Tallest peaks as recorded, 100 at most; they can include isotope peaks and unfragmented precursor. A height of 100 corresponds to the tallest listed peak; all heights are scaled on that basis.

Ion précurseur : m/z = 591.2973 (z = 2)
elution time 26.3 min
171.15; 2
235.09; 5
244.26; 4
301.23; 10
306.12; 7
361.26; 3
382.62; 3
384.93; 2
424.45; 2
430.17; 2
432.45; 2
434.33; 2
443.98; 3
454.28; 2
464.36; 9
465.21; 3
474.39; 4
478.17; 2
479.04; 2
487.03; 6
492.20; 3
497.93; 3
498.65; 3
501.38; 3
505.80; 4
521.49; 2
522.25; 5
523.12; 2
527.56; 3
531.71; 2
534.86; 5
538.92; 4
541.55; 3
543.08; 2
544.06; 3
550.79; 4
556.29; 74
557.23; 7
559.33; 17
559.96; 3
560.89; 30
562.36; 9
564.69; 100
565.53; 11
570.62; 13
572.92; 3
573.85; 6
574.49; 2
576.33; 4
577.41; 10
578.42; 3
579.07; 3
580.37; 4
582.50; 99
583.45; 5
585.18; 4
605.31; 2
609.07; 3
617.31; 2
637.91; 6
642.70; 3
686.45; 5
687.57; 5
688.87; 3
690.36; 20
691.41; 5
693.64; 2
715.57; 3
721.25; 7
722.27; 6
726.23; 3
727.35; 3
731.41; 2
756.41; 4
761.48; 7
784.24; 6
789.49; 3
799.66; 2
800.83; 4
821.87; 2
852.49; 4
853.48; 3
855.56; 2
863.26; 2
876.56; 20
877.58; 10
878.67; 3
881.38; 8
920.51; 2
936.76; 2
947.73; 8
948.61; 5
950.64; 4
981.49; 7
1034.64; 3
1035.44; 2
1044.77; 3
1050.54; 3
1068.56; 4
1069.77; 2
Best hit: M[+15.9949]SADAILYGPK
How sure: probable, 95%
Modified residues: oxidation on M1 | Monoisotopic mass: 1180.5798 Da | Precursor error: +0.2 ppm | Matched intensity: 35% | Backbone bonds with an ion: 9 of 10 | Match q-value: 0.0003 | Order taken from the database: P10-K11
Fragment assignments: 244.26 (y2); 301.23 (y3); 464.36 (y4); 577.41 (y5); 690.36 (y6); 761.48 (y7); 876.56 (y8); 947.73 (y9); 1034.64 (y10); 235.09 (b2); 306.12 (b3); 492.20 (b5); 605.31 (b6); 881.38 (b8); 559.33 (y5-H2O); 920.51 (b9-H2O); 582.50 (precursor-H2O++); 465.21 (y4 isotope); 578.42 (y5 isotope); 691.41 (y6 isotope); 877.58 (y8 isotope); 948.61 (y9 isotope)

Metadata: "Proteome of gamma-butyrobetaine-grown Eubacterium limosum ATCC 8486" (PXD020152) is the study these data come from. The sample is from Eubacterium limosum. The sample: strain: ATCC 8486; genome: CP019962.1; material: cells; treatment: gamma-butyrobetaine as growth substrate; dose: 50 mM; medium: defined anaerobic low salt medium. Proteolysis was carried out with trypsin. Spectra from Orbitrap Fusion. Fragment tolerance: 0.5 m/z.